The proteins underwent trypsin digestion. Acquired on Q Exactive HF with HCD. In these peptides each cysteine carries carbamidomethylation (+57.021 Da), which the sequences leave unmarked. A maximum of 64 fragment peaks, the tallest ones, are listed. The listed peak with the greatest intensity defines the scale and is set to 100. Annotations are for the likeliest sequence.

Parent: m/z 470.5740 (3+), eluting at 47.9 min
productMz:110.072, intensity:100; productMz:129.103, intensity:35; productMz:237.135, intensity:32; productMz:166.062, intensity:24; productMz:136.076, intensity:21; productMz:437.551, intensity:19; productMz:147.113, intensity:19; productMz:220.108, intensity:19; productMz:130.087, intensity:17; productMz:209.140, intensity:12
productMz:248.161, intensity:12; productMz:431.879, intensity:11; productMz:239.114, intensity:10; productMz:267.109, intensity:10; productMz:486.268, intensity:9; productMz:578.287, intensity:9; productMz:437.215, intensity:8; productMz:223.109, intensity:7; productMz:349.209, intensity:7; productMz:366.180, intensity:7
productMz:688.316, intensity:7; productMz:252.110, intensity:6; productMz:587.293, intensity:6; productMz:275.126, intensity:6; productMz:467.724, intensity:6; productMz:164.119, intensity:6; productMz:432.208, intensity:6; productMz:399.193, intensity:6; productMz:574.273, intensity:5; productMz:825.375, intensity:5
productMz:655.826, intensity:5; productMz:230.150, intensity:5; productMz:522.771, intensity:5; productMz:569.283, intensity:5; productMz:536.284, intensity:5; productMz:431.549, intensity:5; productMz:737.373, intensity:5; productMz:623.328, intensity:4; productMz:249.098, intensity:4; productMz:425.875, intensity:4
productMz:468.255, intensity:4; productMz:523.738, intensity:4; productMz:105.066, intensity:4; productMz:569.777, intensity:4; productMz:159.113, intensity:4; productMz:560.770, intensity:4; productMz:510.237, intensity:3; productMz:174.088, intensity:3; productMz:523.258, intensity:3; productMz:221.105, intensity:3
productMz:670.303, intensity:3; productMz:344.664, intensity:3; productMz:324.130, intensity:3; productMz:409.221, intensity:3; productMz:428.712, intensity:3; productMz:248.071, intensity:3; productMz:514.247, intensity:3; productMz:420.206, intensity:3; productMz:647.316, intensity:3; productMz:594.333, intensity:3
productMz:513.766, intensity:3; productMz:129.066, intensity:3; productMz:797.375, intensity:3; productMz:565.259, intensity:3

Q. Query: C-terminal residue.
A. The residue is lysine (K).

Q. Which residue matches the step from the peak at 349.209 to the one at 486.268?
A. For a gap of 137.059, the match is histidine (H), with residue mass 137.059.

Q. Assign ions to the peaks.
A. 147.113 -> y1; 248.161 -> y2; 349.209 -> y3; 486.268 -> y4; 623.328 -> y5; 737.373 -> y6; 522.771 -> y9²⁺; 587.293 -> y10²⁺; 655.826 -> y11²⁺; 437.551 -> y11³⁺; 237.135 -> b2; 366.180 -> b3; 536.284 -> b5; 129.103 -> y1-H2O; 130.087 -> y1-NH3; 230.150 -> y2-H2O; 468.255 -> y4-H2O; 428.712 -> y7-H2O²⁺; 513.766 -> y9-H2O²⁺; 578.287 -> y10-H2O²⁺; 647.316 -> y11-NH3²⁺; 209.140 -> a2; 221.105 -> internal-HT-H2O; 239.114 -> internal-HT; 249.098 -> internal-HE-H2O; 252.110 -> internal-HN; 267.109 -> internal-HE; 275.126 -> internal-HH; 324.130 -> internal-HEG; 437.215 -> internal-HEGL; 110.072 -> immonium H

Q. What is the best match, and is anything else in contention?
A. VHEGLHNHHTTK
Reliability: very strong
Competing matches: none in contention